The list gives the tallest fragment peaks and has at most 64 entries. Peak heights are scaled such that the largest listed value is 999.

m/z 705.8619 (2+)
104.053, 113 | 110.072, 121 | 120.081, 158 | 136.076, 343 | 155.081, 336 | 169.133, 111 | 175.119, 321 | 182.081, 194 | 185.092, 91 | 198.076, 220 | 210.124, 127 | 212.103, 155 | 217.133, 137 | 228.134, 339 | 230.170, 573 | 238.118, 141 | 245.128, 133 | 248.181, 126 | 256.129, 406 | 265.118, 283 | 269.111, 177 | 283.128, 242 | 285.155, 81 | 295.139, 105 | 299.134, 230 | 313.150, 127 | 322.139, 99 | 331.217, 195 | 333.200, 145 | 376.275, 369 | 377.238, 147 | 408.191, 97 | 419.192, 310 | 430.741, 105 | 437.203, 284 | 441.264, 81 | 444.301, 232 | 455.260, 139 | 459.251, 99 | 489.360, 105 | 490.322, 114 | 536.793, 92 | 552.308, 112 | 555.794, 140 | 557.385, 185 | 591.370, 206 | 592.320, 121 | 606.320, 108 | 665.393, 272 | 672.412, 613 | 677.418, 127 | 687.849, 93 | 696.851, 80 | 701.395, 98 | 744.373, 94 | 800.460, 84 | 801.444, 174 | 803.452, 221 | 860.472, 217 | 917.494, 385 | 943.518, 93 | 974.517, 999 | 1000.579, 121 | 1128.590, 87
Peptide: [TMT6plex]-TLLDMGGGPGTY 99%
Calculated monoisotopic mass: 1409.7064 Da
Neutral mass: 1409.709 Da
Order taken from the database: P9-G10
Explained peaks:
y1: 182.081
y2: 283.128
y4: 437.203
b1: 331.217
b2: 444.301
b3: 557.385
b4: 672.412
b5: 803.452
b6: 860.472
b7: 917.494
b8: 974.517
b10: 1128.590
y2-H2O: 265.118
y3-H2O: 322.139
y4-H2O: 419.192
precursor-H2O++: 696.851
internal GP: 155.081
internal GGP: 212.103
internal PGT-H2O: 238.118
internal PGT: 256.129
internal GPGT: 313.150
M immonium: 104.053
Y immonium: 136.076
cleaved tag: 230.170

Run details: The sample analysed here came from Oceanidesulfovibrio marinus. Sample details: run type: fraction series; strain: CS1; material: cells. Proteolysis was carried out with trypsin. Spectra were recorded on Q Exactive Plus using HCD fragmentation.